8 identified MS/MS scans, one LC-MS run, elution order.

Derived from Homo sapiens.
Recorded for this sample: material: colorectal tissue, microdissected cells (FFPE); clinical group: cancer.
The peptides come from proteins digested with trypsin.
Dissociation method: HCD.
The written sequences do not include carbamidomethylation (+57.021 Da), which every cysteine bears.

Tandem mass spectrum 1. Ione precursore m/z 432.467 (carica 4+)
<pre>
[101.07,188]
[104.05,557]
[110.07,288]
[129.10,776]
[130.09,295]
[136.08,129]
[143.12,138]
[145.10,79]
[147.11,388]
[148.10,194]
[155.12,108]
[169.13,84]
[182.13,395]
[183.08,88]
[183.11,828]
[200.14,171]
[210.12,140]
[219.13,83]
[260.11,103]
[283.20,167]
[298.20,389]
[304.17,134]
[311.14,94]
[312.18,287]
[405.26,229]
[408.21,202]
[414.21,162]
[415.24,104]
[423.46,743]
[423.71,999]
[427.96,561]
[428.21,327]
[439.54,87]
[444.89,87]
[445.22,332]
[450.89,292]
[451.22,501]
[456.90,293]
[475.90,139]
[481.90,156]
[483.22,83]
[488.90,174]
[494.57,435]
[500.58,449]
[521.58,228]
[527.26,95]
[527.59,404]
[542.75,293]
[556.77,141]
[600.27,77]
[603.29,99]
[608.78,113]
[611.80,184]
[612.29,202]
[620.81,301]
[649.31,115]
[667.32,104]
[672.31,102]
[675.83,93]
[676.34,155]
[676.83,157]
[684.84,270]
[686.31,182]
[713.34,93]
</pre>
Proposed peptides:
- QVMQQRSEDNARHK 0.90
Observed mass: 1725.839 Da
Fragment matches:
101.07  a1
104.05  imm. M
110.07  imm. H
129.10  y1-H2O
130.09  y1-NH3
147.11  y1
200.14  a2
210.12  b2-H2O
414.21  y10+++
427.96  parent-H2O++++
428.21  parent-NH3++++
456.90  y11+++
481.90  b12+++
500.58  y12+++
527.59  b13+++
542.75  b9-H2O++
608.78  b10++
612.29  y10-NH3++
620.81  y10++
675.83  y11-H2O++
676.34  y11-NH3++
684.84  y11++
713.34  b12-H2O++

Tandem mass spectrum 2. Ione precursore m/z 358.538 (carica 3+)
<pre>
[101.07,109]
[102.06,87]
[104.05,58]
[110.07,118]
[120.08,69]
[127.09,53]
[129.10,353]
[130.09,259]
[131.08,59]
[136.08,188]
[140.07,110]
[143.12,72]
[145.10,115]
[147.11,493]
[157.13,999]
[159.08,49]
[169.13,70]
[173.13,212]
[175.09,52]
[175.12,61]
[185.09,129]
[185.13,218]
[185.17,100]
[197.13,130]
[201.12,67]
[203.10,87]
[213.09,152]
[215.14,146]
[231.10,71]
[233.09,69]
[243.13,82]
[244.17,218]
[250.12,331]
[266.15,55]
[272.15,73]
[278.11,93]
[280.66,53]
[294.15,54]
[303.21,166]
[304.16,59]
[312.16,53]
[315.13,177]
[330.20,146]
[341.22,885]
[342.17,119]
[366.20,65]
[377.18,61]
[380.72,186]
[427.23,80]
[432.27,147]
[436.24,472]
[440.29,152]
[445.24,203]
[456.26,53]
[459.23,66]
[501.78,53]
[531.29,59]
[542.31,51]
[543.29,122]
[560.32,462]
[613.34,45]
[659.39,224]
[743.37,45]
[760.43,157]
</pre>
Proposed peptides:
- ALETVQERK 0.99
Observed mass: 1072.592 Da
Fragment matches:
101.07  imm. Q
102.06  imm. E
129.10  y1-H2O
130.09  y1-NH3
147.11  y1
157.13  a2
173.13  int(TV-CO)
185.13  b2
201.12  int(TV)
203.10  int(ET-CO)
213.09  int(ET-H2O)
215.14  int(LE-CO)
231.10  int(ET)
243.13  int(LE)
272.15  y4-NH3++
280.66  y4++
303.21  y2
330.20  y5++
380.72  y6++
436.24  y7-H2O++
445.24  y7++
501.78  y8++
542.31  y4-H2O
543.29  y4-NH3
560.32  y4
659.39  y5
760.43  y6

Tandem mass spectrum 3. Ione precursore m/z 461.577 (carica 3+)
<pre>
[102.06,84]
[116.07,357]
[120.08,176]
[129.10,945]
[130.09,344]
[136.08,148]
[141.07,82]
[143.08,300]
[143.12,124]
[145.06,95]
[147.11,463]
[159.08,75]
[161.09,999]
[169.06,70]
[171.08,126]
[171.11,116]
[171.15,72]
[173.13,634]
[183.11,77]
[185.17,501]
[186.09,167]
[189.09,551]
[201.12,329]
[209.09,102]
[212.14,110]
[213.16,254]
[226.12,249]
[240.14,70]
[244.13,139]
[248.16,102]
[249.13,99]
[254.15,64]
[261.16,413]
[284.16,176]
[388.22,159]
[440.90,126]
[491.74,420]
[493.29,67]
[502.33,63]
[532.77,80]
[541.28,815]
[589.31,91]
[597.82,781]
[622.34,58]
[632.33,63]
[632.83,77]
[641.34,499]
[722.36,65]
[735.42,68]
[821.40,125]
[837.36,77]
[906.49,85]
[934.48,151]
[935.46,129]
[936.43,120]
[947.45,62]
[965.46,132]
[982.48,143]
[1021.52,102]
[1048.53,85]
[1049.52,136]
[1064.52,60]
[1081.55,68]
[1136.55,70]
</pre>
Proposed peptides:
- TSLVLRYCENK 0.99
Observed mass: 1381.709 Da
Fragment matches:
102.06  imm. E
129.10  y1-H2O
130.09  y1-NH3
136.08  imm. Y
147.11  y1
161.09  a2
171.08  b2-H2O
173.13  int(SL-CO)
183.11  int(SL-H2O)
185.17  int(LV-CO)
189.09  b2
201.12  int(SL)
213.16  int(LV)
244.13  y2-NH3
261.16  y2
284.16  b3-H2O
491.74  y7++
532.77  y8-NH3++
541.28  y8++
589.31  y9-NH3++
597.82  y9++
632.33  y10-H2O++
632.83  y10-NH3++
641.34  y10++
965.46  y7-NH3
982.48  y7
1064.52  y8-NH3
1081.55  y8

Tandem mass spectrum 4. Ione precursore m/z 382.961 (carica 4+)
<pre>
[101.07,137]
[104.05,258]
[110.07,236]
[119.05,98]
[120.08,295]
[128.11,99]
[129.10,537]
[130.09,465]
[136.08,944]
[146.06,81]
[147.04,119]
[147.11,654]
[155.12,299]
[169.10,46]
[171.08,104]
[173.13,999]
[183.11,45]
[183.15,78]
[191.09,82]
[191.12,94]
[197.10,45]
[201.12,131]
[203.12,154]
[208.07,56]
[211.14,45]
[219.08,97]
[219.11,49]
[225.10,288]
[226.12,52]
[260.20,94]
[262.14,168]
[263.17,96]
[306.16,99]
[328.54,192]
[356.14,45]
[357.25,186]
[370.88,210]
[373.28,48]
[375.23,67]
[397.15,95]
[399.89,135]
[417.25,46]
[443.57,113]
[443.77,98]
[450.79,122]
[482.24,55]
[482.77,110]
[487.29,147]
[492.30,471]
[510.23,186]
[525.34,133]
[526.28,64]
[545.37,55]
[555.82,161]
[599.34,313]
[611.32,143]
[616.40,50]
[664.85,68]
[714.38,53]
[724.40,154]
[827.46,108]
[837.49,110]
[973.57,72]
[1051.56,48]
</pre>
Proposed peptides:
- TVMSHLDRTILDK 0.99
Observed mass: 1527.815 Da
Fragment matches:
104.05  imm. M
110.07  imm. H
129.10  y1-H2O
130.09  y1-NH3
147.11  y1
173.13  a2
183.11  b2-H2O
201.12  b2
262.14  y2
356.14  int(MSH)
370.88  y9+++
375.23  y3
399.89  y10+++
443.57  y11+++
487.29  y8++
555.82  y9++
599.34  y10++
664.85  y11++
973.57  y8

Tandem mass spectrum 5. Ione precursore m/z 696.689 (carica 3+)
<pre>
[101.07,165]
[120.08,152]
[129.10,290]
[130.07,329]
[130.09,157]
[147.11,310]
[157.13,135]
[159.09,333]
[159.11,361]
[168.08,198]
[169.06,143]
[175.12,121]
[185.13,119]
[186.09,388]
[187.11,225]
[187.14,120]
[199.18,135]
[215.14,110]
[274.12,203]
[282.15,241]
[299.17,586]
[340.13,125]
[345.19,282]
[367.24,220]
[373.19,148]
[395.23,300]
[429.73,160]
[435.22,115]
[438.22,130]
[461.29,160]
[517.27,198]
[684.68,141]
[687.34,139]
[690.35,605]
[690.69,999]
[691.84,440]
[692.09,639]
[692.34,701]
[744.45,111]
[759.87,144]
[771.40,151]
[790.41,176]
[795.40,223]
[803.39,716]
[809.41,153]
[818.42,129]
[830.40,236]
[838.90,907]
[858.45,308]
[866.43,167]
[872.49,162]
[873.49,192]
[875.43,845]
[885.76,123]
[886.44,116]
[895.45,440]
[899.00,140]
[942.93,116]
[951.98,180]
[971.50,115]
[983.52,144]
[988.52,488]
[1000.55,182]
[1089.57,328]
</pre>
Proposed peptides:
- QGLLASENWTLGQNDRTGK 0.99
Observed mass: 2087.045 Da
Fragment matches:
101.07  a1
129.10  y1-H2O
130.09  y1-NH3
147.11  y1
157.13  int(LA-CO)
159.09  imm. W
168.08  b2-H2O
169.06  b2-NH3
185.13  int(LA)
186.09  b2
187.11  y2-NH3
187.14  int(TL-CO)
215.14  int(TL)
282.15  b3-NH3
299.17  b3
373.19  int(DRT)
395.23  b4-NH3
438.22  y8++
461.29  y4
690.35  y6
690.69  parent-H2O+++
759.87  y13++
795.40  b8-H2O
803.39  y14++
818.42  y7
830.40  y15-NH3++
838.90  y15++
875.43  y8
886.44  y16-H2O++
895.45  y16++
951.98  y17++
971.50  y9-NH3
988.52  y9
1089.57  y10

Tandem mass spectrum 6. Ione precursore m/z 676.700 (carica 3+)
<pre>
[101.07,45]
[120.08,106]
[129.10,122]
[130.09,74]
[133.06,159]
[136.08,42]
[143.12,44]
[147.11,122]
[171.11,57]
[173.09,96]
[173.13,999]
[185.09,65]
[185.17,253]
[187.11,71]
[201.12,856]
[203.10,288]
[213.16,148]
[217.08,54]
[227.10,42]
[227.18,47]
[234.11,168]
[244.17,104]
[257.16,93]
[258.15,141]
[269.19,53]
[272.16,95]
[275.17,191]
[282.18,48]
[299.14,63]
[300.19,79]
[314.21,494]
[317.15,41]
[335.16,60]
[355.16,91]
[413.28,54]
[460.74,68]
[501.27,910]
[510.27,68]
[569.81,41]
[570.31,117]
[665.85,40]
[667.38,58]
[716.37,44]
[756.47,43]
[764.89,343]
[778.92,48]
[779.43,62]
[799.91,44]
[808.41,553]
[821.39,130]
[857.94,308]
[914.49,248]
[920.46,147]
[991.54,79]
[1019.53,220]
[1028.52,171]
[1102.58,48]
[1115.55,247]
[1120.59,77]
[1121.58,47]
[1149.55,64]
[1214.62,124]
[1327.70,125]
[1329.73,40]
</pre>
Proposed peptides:
- SILVSPTGPSRVAFDPEQK 0.99
Observed mass: 2027.078 Da
Fragment matches:
101.07  imm. Q
120.08  imm. F
129.10  y1-H2O
130.09  y1-NH3
143.12  int(VA-CO)
147.11  y1
171.11  int(VA)
173.13  a2
185.09  int(SP)
185.17  int(LV-CO)
187.11  int(VS)
201.12  b2
213.16  int(LV)
227.10  int(PE)
227.18  int(IL)
257.16  y2-H2O
258.15  y2-NH3
275.17  y2
282.18  int(LVS-H2O)
300.19  int(LVS)
314.21  b3
355.16  int(PEQ)
413.28  b4
501.27  y4
665.85  y12++
716.37  y13++
764.89  y14++
808.41  y15++
857.94  y16++
914.49  y17++

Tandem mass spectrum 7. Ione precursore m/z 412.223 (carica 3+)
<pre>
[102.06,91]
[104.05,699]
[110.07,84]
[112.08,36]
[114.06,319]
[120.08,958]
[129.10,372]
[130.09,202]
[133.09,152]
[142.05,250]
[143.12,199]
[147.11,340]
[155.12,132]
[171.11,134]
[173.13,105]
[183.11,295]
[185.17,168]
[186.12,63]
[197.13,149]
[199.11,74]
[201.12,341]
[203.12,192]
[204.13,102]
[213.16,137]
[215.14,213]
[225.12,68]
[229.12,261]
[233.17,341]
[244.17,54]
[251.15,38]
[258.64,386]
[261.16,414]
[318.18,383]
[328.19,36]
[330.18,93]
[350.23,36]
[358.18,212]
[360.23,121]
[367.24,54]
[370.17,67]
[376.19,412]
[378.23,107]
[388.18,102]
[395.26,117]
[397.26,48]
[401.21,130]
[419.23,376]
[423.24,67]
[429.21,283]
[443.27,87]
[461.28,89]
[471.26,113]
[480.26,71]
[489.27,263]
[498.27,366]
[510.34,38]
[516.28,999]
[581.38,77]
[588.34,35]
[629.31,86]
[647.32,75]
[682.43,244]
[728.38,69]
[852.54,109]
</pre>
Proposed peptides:
- EVFLVMPTGGGK 0.99
Observed mass: 1233.647 Da
Fragment matches:
102.06  a1
104.05  imm. M
120.08  imm. F
129.10  y1-H2O
130.09  y1-NH3
147.11  y1
171.11  int(PT-CO)
185.17  int(LV-CO)
186.12  y2-H2O
199.11  int(PT)
201.12  a2
204.13  y2
213.16  int(LV)
229.12  b2
258.64  y6++
261.16  y3
318.18  y4
358.18  b3-H2O
360.23  int(VFL)
370.17  int(PTGGG)
376.19  b3
401.21  y5-H2O
419.23  y5
461.28  a4
471.26  b4-H2O
489.27  b4
498.27  y6-H2O
516.28  y6
588.34  b5
629.31  y7-H2O
647.32  y7
728.38  y8-H2O

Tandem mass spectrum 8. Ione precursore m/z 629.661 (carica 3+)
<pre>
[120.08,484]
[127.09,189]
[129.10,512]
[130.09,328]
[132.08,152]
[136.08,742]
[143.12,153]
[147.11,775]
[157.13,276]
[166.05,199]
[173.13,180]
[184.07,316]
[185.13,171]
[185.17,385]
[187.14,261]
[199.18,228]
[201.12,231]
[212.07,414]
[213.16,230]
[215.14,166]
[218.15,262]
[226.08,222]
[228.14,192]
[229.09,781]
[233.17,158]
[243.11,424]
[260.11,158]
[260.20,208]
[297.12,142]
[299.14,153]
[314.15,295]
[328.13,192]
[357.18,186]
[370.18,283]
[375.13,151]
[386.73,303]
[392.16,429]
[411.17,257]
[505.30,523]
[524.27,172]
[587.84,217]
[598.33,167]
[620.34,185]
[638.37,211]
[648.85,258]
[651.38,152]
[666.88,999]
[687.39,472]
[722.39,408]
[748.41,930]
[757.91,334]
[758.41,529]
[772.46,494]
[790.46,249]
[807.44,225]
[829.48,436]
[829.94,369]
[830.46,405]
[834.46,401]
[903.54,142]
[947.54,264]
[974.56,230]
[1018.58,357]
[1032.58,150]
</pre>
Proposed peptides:
- NNYYGTSIDSVRSVLAK 0.99
Observed mass: 1885.961 Da
Fragment matches:
129.10  y1-H2O
130.09  y1-NH3
136.08  imm. Y
147.11  y1
201.12  y2-NH3
212.07  b2-NH3
218.15  y2
229.09  b2
375.13  b3-NH3
392.16  b3
587.84  y11++
638.37  y12++
666.88  y13++
748.41  y14++
829.94  y15++
974.56  y9